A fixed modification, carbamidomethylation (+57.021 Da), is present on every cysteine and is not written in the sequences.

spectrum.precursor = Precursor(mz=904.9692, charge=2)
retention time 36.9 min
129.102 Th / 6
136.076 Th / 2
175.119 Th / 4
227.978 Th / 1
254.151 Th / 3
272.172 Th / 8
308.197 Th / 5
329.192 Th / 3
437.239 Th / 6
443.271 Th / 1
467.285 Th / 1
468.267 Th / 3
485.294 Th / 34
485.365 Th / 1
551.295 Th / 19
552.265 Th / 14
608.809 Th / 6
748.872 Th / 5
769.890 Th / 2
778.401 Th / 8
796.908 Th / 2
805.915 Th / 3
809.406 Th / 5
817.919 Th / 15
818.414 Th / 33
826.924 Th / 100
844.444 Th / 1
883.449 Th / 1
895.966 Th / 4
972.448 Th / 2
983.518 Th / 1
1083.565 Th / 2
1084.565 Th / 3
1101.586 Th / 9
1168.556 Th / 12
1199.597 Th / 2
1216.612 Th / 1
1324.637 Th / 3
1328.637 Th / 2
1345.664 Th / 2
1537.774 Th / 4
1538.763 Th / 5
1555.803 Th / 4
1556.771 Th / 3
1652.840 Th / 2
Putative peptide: GVPPIEDTGVMLDGRPR (confident, 99%)
PTMs: none
Formula: C77H129N23O25S
Error: -0.7 ppm
Share of listed intensity explained: 89%
Protein: Membrane protein (MXAN_4134, Q1D4W4)
Protein's organism: Myxococcus xanthus
Observed mass: 1807.924 Da
Residues whose order the peaks leave open: G1-V2, P4-I5, G9-V10, M11-D13, G14-R15
Labelled peaks: 175.119 (y1 +R) | 272.172 (y2 +P) | 485.294 (y4 +GR) | 844.444 (y7 +MLD) | 1101.586 (y10 +TGV) | 551.295 (y10 2+) | 1216.612 (y11 +D) | 608.809 (y11 2+) | 1345.664 (y12 +E) | 1555.803 (y14 +PI) | 778.401 (y14 2+) | 1652.840 (y15 +P) | 826.924 (y15 2+) | 254.151 (b3 +GVP) | 809.406 (b8) | 1324.637 (b13) | 1537.774 (b15 +GR) | 817.919 (b16 2+ +P) | 467.285 (y4-H2O) | 468.267 (y4-NH3) | 983.518 (y9-NH3) | 1083.565 (y10-H2O) | 1084.565 (y10-NH3) | 1199.597 (y11-NH3) | 1328.637 (y12-NH3) | 1538.763 (y14-NH3) | 769.890 (y14-NH3 2+) | 818.414 (y15-NH3 2+) | 129.102 (a2) | 895.966 (precursor-H2O 2+) | 308.197 (int. PPI) | 437.239 (int. PPIE) | 552.265 (int. PPIED)

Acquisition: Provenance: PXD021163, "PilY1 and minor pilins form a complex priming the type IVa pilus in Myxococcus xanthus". The biological source of the sample is Myxococcus xanthus DK 1622. The study asks how PilY1 and four minor pilins contribute to type IVa pilus extension in Myxococcus xanthus. Label-free proteomics was used on whole-cell extracts of cells grown on CTT agar and on pull-downs of tagged PilY1.3 or PilW3 against tagged GFP controls, to find interaction partners within the pilus machine. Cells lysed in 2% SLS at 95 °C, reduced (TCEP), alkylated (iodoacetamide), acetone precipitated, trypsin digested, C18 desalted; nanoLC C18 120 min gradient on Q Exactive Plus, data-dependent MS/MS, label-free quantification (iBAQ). Sample conditions: strain: DK1622 derivative. The enzyme used for digestion was trypsin.